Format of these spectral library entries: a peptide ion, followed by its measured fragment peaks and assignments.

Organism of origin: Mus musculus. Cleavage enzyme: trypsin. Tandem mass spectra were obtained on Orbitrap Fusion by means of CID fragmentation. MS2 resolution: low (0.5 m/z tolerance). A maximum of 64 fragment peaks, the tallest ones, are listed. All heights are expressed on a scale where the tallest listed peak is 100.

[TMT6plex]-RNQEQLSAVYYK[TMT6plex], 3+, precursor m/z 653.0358
[299.28,3];[365.40,5];
[376.40,19] = y1;[377.36,3] = y1 13C;
[379.41,11] = b4^2;[434.95,6];
[443.45,15] = b5^2;[486.01,12];
[491.36,3];[499.89,10] = b6^2;
[500.50,7] = b2;[526.13,4];
[528.58,4];[529.52,6];
[534.66,11] = b7-18^2;[538.52,3];
[539.47,51] = y2;[540.55,10] = y2 13C;
[543.62,37] = b7^2;[563.70,2];
[564.88,7];[565.54,5];
[570.18,20] = b8-18^2;[579.09,89] = b8^2;
[610.71,5];[612.61,3];
[614.41,7];[615.05,6];
[619.76,5];[620.59,3];
[621.43,34];[622.40,3];
[628.60,100] = b9^2;[629.44,10];
[632.07,3];[635.44,3];
[637.46,4];[641.14,3];
[644.79,3];[647.45,16] = parent-18^3;
[696.36,5];[701.34,5];
[702.53,75] = y3;[703.57,25] = y3 13C;
[710.32,52] = b10^2;[711.45,3];
[757.46,3] = b4;[791.82,18] = b11^2;
[801.63,23] = y4;[802.60,9] = y4 13C;
[864.97,4];[872.64,9] = y5;
[873.59,8];[885.60,5] = b5;
[893.34,4];[900.45,6];
[901.41,20];[902.23,24];
[959.68,10] = y6;[960.68,7] = y6 13C;
[1072.81,4] = y7;[1156.73,5] = b8;
[1157.77,4] = b8 13C;[1255.91,4] = b9
Confidence: high

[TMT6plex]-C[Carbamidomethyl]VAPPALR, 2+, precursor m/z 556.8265
[175.19,16] = y1;[188.16,13];
[230.23,26];[279.37,13];
[362.22,20];[376.48,15];
[377.77,12];[390.33,59] = b1;
[397.21,24];[398.48,8];
[439.41,10] = y4-17;[456.35,10] = y4;
[461.30,28] = a2;[469.65,8];
[477.88,12];[482.62,13];
[483.47,7];[489.36,78] = b2;
[490.08,7];[493.38,17];
[498.87,7];[509.03,6];
[516.47,9];[519.54,13];
[524.16,34];[524.96,65];
[527.37,11];[531.89,8];
[532.50,22] = a3;[533.76,14];
[535.24,63];[536.23,49];
[537.08,9];[538.80,17];
[541.02,40];[542.48,8] = b3-18;
[544.09,59];[545.06,15];
[547.85,27] = parent-18^2;[548.49,53];
[550.87,13];[553.58,13] = y5;
[560.42,34] = b3;[569.48,9];
[593.40,27];[594.52,17];
[617.06,12];[624.60,47] = y6;
[697.97,7];[723.57,52] = y7;
[748.98,11];[757.19,11];
[758.18,9];[785.78,7];
[825.61,61] = b6;[883.67,27];
[884.93,8];[891.52,9];
[910.67,8] = a7;[938.72,51] = b7;
[954.70,55];[955.62,100];
[956.72,53];[957.54,14]
Confidence: high

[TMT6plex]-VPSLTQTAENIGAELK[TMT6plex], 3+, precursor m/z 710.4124
[313.37,2];[329.27,8] = b1;
[376.37,29] = y1;[489.46,19] = y2;
[491.64,11];[505.51,7] = b8-18^2;
[514.44,3] = b8^2;[557.15,7];
[568.07,3];[576.18,7];
[579.03,10] = b9^2;[604.62,3];
[615.94,6];[618.52,16] = y3;
[626.91,7] = b10-18^2;[635.94,6] = b10^2;
[640.78,2];[678.39,6];
[683.75,2];[685.58,2];
[686.65,2];[687.72,4];
[688.54,6];[689.49,11] = y4;
[691.88,3];[692.50,100] = b11^2;
[693.47,4];[694.62,3];
[695.69,4];[698.72,16];
[701.80,4];[703.35,2];
[720.96,11] = b12^2;[727.54,2] = b5;
[745.60,3];[746.68,39] = y5;
[747.76,6] = y5 13C;[756.51,17] = b13^2;
[757.86,2];[763.29,6];
[766.51,3];[787.35,2];
[812.36,6];[813.50,2];
[821.05,33] = b14^2;[832.24,2];
[854.57,4];[855.61,4] = b6;
[859.69,4] = y6;[863.24,23];
[864.04,11];[868.78,5];
[877.51,34] = b15^2;[878.32,3];
[889.63,2];[899.69,5];
[956.73,2];[973.75,2] = y7;
[1027.79,4] = b8;[1112.88,2];
[1156.85,4];[1270.93,2];
[1312.85,3];[1384.06,2]
Confidence: high

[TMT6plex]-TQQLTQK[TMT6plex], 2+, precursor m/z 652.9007
[230.21,21];[287.22,3];
[303.37,5] = a1;[331.26,12] = b1;
[348.46,2];[376.43,21] = y1;
[415.32,3];[431.41,3] = a2;
[441.34,3] = b2-18;[459.42,11] = b2;
[476.37,2];[478.96,6];
[487.28,4];[504.48,22] = y2;
[559.46,2] = a3;[574.75,3];
[576.03,4];[580.29,3];
[587.41,31] = b3;[598.25,2];
[605.45,46] = y3;[621.97,5];
[628.88,2];[630.92,34];
[631.79,2];[635.65,3];
[637.65,4];[644.26,100] = parent-18^2;
[647.20,2];[672.48,7] = a4;
[673.59,3];[683.51,2] = b4-17;
[690.89,3];[700.53,30] = b4;
[701.43,2] = b4 13C;[718.55,32] = y4;
[719.39,3] = y4 13C;[757.57,2];
[801.62,20] = b5;[828.53,3] = y5-18;
[829.62,5] = y5-17;[846.65,18] = y5;
[847.75,3] = y5 13C;[911.63,6] = b6-18;
[929.63,21] = b6;[930.46,4] = b6 13C;
[947.70,11];[956.82,2];
[957.57,8] = y6-17;[974.69,28] = y6;
[975.47,3];[1075.71,23];
[1076.60,2];[1112.71,2];
[1114.80,3];[1130.81,5];
[1131.90,2];[1132.76,8];
[1133.79,3];[1147.72,25];
[1148.77,32];[1149.78,36];
[1150.77,65];[1151.72,2]
Confidence: high

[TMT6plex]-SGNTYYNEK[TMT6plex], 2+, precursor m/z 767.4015
[230.22,12];[289.31,3] = a1;
[317.39,4] = b1;[374.53,4] = b2;
[376.37,24] = y1;[460.46,4] = a3;
[488.42,8] = b3;[505.41,9] = y2;
[543.16,5];[551.24,11];
[551.96,20];[561.50,6] = a4;
[588.58,5];[589.49,17] = b4;
[602.42,5] = y3-17;[619.52,19] = y3;
[680.27,4];[681.01,3];
[688.58,9];[690.17,15];
[703.59,4];[718.62,4];
[724.55,6] = a5;[734.55,3] = b5-18;
[735.61,4] = b5-17;[736.71,12];
[737.64,10];[745.45,24];
[746.23,6];[749.64,12];
[750.55,15];[752.57,20] = b5;
[758.82,100] = parent-18^2;[782.61,27] = y4;
[815.75,4];[816.59,3];
[887.60,4] = a6;[915.59,19] = b6;
[945.65,33] = y5;[946.67,8] = y5 13C;
[1028.71,3] = y6-18;[1029.69,18] = b7;
[1046.73,14] = y6;[1047.47,4];
[1130.77,4] = a8;[1143.53,4];
[1158.67,36] = b8;[1159.73,5] = b8 13C;
[1160.72,8] = y7;[1175.60,5];
[1176.76,16];[1177.78,4];
[1217.82,19] = y8;[1287.88,3];
[1304.78,29];[1343.83,3];
[1358.87,5];[1360.96,4];
[1361.86,17];[1375.90,24];
[1376.91,16];[1377.94,6];
[1378.87,96];[1379.88,55]
Confidence: high

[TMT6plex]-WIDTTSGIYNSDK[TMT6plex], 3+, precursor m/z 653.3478
[278.20,8];[337.40,11];
[349.86,16];[376.36,26] = y1;
[414.79,8];[419.40,41];
[420.31,9];[428.32,19] = y5^2;
[459.75,7];[477.08,8];
[486.92,40] = b7-18^2;[490.40,6];
[491.37,38] = y2;[496.02,11] = b7^2;
[504.38,8] = y7-18^2;[522.14,7];
[529.56,8] = b2;[538.61,9];
[552.42,100] = b8^2;[556.91,12] = y8^2;
[560.46,9] = y3-18;[578.42,51] = y3;
[588.15,10];[619.88,7];
[625.49,8];[632.35,9];
[633.23,9];[633.92,46] = b9^2;
[635.80,13];[637.33,12];
[638.47,9];[641.28,22];
[642.11,28];[644.37,13] = b3;
[646.36,7];[647.41,13] = parent-18^3;
[674.48,15] = y4-18;[675.40,28] = y4-17;
[676.93,22];[678.33,9];
[686.65,8];[689.90,11];
[691.19,10] = b10^2;[692.43,47] = y4;
[725.60,10] = b11-18^2;[729.30,7];
[734.52,91] = b11^2;[745.32,13];
[746.13,10];[781.67,21];
[783.63,8];[791.93,7] = b12^2;
[813.04,8];[837.58,7] = y5-18;
[838.56,20];[846.71,18];
[854.44,8];[855.57,49] = y5;
[933.58,14] = b6;[957.36,8];
[990.62,63] = b7;[1103.70,94] = b8;
[1105.12,8];[1266.76,8] = b9
Confidence: high